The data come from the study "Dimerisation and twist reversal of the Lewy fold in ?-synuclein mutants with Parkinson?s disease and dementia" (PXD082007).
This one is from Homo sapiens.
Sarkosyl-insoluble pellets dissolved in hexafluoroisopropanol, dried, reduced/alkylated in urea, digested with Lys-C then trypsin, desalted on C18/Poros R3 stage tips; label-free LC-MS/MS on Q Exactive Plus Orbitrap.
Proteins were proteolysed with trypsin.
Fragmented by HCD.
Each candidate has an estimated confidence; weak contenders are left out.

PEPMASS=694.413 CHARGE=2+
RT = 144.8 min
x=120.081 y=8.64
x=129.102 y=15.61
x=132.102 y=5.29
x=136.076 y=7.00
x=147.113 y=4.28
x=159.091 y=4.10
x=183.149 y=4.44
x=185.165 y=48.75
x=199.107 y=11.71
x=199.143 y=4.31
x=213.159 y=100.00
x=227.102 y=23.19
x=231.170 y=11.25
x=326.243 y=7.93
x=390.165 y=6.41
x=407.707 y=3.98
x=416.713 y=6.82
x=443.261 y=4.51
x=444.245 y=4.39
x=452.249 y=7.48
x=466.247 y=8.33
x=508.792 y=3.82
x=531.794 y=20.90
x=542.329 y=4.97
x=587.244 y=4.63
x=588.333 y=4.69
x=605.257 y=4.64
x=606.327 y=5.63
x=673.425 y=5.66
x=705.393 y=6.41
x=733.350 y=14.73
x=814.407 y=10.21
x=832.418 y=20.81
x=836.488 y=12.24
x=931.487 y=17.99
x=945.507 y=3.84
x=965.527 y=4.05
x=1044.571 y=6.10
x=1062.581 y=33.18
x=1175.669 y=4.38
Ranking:
* VLLPEYGGTKVVL, probability 0.99
Modifications: none; Formula: C66H110N14O18; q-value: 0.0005; Protein match: 10 kDa heat shock protein, mitochondrial (HSPE1, P61604); Residues: 71-83; Neutral mass: 1386.811 Da; Peptide ends: one end was not made by the enzyme; Residues whose order the peaks leave open: V1-L2, G7-V11
What each peak is:
y1	132.102
imm(Y)	136.076
a2	185.165
internal PE-CO	199.107
internal VV	199.143
b2	213.159
internal PE	227.102
y2	231.170
b3	326.243
internal PEY	390.165
y10++	531.794
y11++	588.333
internal PEYGGT	605.257
y7	673.425
y8	836.488
y9	965.527
y10-H2O	1044.571
y10	1062.581
y11	1175.669